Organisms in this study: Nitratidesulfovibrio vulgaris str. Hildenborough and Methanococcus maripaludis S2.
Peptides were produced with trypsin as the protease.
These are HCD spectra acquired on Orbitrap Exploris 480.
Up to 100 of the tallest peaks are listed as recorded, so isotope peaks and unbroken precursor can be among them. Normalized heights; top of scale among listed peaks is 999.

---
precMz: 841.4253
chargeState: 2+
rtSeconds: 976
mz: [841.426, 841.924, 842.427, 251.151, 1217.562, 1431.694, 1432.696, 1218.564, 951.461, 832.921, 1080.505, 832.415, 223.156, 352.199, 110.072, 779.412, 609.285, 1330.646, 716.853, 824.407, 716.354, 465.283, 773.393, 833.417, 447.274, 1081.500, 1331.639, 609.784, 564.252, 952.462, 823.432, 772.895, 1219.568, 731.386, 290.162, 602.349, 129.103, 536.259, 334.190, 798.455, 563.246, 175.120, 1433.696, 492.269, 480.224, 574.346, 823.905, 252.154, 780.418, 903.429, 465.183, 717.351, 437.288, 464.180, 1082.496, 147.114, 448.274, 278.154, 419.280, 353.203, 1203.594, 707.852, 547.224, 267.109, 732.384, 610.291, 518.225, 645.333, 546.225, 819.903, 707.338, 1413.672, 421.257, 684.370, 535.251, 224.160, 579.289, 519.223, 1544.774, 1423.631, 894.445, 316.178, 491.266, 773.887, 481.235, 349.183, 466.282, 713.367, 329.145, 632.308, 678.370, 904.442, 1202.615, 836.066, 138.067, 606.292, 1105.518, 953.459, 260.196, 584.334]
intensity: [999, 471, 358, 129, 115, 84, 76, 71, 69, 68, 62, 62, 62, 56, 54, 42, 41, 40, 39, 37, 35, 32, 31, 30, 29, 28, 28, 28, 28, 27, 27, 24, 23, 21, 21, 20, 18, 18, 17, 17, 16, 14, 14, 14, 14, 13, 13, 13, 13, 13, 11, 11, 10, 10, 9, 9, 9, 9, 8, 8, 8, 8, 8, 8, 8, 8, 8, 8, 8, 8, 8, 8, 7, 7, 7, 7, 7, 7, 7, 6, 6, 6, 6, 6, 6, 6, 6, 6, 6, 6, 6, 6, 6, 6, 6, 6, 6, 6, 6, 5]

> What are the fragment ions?
y1+	175.12
y3+	349.18
y4+	480.22
y5+	579.29
y6+	678.37
y7+	779.41
y8+	894.45
y9+	951.46
y10+	1080.51
y11+	1217.56
y11++	609.29
y12+	1330.65
y13+	1431.69
y13++	716.35
y14+	1544.77
y14++	772.90
b2+	251.15
b3+	352.20
b4+	465.28
b5+	602.35
b6+	731.39
b8+	903.43
b11+	1202.62
y13-H2O+	1413.67
y13-H2O++	707.34
b3-H2O+	334.19
b4-H2O+	447.27
b5-H2O+	584.33
b6-H2O+	713.37
a2+	223.16
a4+	437.29
a5+	574.35
parent-H2O++	832.42
parent++	841.43
internal-HE	267.11
immonium H	110.07
a2+ iso1	224.16
b2+ iso1	252.15
b3+ iso1	353.20
b4-H2O+ iso1	448.27
y11++ iso1	609.78
y11++ iso2	610.29
y13++ iso1	716.85
y13++ iso2	717.35
b6+ iso1	732.38
y14++ iso1	773.39
y7+ iso1	780.42
parent-H2O++ iso1	832.92
parent-H2O++ iso2	833.42
parent++ iso1	841.92
parent++ iso2	842.43
y9+ iso1	952.46
y9+ iso2	953.46
y10+ iso1	1081.50
y10+ iso2	1082.50
y11+ iso1	1218.56
y11+ iso2	1219.57
y12+ iso1	1331.64
y13+ iso1	1432.70
y13+ iso2	1433.70

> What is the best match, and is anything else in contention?
1. HLTIHEGDTVVMSSR - 99%

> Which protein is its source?
Ribonuclease J (rnj, Q72DQ3, Nitratidesulfovibrio vulgaris), residues 320 to 334.

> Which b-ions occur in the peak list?
b2, b3, b4, b5, b6, b8 and b11.